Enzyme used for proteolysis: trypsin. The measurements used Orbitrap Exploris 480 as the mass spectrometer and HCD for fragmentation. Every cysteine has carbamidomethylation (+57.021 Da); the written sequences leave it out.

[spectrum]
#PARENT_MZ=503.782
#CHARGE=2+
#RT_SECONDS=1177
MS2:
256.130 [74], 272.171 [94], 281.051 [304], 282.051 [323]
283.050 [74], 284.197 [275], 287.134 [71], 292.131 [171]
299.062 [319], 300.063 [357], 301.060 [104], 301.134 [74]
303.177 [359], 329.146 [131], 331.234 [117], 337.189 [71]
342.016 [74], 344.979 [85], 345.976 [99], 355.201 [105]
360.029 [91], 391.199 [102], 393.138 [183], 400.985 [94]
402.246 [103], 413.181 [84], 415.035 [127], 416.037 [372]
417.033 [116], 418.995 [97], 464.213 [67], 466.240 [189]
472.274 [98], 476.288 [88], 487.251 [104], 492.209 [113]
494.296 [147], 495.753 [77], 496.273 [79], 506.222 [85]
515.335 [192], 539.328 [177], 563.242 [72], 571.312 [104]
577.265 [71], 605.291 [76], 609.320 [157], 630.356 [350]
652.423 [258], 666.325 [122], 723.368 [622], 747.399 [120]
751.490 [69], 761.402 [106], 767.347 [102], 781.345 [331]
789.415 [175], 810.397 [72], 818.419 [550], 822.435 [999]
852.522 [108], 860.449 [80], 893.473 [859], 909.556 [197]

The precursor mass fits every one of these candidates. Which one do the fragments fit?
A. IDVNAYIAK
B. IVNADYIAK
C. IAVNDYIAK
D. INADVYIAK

Answer: C
Tally of matched b and y ions: 5 for A, 6 for B, 9 for C and 5 for D.

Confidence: near certain, 99%
Peak labels: y3 at 331.234 | y4 at 494.296 | y5 at 609.320 | y6 at 723.368 | y7 at 822.435 | y8 at 893.473 | b3 at 284.197 | b7 at 789.415 | b8 at 860.449 | y4-H2O at 476.288 | internal-VND at 329.146 | internal-NDY at 393.138 | internal-VNDY at 492.209 | internal-NDYI at 506.222